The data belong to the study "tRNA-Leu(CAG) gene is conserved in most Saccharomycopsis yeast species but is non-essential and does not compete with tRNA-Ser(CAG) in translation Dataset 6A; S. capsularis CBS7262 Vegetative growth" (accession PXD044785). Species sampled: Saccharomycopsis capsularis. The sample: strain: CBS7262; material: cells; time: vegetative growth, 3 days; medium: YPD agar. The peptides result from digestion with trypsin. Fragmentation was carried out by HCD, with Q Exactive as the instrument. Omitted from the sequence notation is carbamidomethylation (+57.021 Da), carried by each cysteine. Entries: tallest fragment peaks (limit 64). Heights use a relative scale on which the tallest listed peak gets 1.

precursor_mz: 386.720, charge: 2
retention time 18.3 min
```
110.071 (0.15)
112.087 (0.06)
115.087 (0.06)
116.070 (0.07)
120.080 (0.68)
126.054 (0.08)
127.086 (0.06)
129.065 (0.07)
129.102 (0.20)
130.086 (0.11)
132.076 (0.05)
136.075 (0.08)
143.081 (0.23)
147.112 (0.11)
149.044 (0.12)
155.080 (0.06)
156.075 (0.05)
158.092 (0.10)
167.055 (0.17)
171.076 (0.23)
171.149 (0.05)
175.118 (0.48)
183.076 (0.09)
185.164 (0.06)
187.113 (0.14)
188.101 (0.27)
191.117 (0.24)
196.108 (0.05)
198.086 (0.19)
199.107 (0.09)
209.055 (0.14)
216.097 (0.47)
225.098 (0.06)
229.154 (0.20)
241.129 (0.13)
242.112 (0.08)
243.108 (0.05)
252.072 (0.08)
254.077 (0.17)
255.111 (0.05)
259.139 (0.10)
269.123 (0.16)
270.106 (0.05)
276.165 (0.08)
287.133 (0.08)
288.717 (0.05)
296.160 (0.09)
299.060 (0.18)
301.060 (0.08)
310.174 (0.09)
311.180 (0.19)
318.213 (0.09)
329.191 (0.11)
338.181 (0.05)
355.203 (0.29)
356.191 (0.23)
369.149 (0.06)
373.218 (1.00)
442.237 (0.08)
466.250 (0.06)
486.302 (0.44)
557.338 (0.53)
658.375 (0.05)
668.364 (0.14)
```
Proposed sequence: NTAIPTR
Certainty: 0.99
Other contenders: -
Formula: C32H57N11O11
Matched intensity: 43%
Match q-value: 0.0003
Measured neutral mass: 771.425 Da
Residues the ladder does not order: N1-T2
Fragment assignments:
112.087 → immonium R-NH3
158.092 → y1-NH3
175.118 → y1
188.101 → a2
198.086 → b2-H2O
199.107 → internal PT
216.097 → b2
259.139 → a3
269.123 → b3-H2O
270.106 → b3-NH3
276.165 → y2
287.133 → b3
356.191 → y3-NH3
373.218 → y3
486.302 → y4
557.338 → y5